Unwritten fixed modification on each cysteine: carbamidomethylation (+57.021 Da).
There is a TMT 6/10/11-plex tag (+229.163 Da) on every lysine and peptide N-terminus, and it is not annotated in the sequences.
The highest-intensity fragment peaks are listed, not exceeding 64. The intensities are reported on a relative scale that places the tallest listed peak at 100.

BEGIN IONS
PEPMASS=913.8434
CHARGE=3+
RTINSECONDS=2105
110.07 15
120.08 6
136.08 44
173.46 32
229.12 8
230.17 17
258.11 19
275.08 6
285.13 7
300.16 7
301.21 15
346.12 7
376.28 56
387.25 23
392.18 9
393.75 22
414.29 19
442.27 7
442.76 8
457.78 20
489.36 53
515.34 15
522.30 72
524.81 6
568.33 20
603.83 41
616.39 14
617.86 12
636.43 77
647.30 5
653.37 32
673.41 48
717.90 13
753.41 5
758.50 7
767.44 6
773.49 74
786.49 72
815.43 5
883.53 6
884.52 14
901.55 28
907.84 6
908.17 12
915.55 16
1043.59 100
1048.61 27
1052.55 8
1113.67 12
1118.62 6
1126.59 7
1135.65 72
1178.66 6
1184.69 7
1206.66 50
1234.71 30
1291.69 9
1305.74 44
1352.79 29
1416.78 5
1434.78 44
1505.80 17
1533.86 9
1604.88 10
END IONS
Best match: AITTGLQEYVEAVSFQHFIK
P(correct): 0.99
Molecular formula: C122[13C]8H201N27[15N]2O35
Mass error: +1.3 ppm
Intensity explained: 74%
Backbone bonds with an ion: 17 of 19
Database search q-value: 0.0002
From protein: Translin-associated protein X (TSNAX, Q99598)
Residues: 119-138
Order not shown by the fragments: Q7-E8, E11-A12
Peak labels: 110.07 = immonium H; 120.08 = immonium F; 136.08 = immonium Y; 229.12 = internal VE; 230.17 = cleaved tag; 258.11 = internal QE; 285.13 = internal HF; 300.16 = internal VEA; 301.21 = b1+; 376.28 = y1+; 387.25 = y4++; 392.18 = internal EYV; 414.29 = b2+; 442.76 = y5-NH3++; 489.36 = y2+; 515.34 = b3+; 524.81 = y6++; 568.33 = y7++; 616.39 = b4+; 617.86 = y8++; 636.43 = y3+; 673.41 = b5+; 717.90 = y10++; 758.50 = a6+; 767.44 = y11++; 773.49 = y4+; 786.49 = b6+; 884.52 = y5-NH3+; 901.55 = y5+; 907.84 = precursor-H2O+++; 908.17 = precursor-NH3+++; 1043.59 = b8+; 1048.61 = y6+; 1052.55 = b17++; 1118.62 = y7-NH3+; 1135.65 = y7+; 1178.66 = a9+; 1206.66 = b9+; 1234.71 = y8+; 1305.74 = b10+; 1505.80 = b12+; 1533.86 = y11+; 1604.88 = b13+

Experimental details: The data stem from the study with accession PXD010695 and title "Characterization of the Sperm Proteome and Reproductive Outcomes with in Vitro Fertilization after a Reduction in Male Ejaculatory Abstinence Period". This one is from Homo sapiens. Enzyme used for proteolysis: trypsin. These are HCD spectra acquired on Orbitrap Fusion.